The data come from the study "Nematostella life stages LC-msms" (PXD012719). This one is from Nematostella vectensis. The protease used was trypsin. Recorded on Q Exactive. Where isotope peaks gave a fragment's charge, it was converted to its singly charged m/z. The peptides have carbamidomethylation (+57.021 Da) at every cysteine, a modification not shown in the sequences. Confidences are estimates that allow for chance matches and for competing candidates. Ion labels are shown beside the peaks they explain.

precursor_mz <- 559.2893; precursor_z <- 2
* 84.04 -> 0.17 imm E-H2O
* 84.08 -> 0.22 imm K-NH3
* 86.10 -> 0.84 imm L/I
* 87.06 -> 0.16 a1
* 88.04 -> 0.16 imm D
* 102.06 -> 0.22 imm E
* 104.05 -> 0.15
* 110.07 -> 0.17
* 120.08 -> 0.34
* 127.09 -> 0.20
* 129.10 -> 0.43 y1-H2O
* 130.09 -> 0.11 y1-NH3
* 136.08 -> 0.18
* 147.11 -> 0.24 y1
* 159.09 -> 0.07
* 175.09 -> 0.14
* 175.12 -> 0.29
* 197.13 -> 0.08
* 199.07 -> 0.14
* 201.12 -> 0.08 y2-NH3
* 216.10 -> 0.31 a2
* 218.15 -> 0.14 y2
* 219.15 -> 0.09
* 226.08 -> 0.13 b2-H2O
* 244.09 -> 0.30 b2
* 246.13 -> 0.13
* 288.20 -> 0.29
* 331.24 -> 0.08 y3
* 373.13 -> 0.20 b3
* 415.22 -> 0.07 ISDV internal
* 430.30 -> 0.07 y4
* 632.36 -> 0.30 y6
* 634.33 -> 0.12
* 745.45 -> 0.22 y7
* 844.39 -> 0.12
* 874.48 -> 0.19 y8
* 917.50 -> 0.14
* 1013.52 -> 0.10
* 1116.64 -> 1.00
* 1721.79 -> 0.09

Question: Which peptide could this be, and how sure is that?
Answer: NEEISDVIAK - 99%

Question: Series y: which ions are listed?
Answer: y1, y2, y3, y4, y6, y7 and y8.

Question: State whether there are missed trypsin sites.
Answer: Missed cleavages: none.

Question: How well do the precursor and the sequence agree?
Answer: Calculated m/z: 559.2904; error: -2.0 ppm.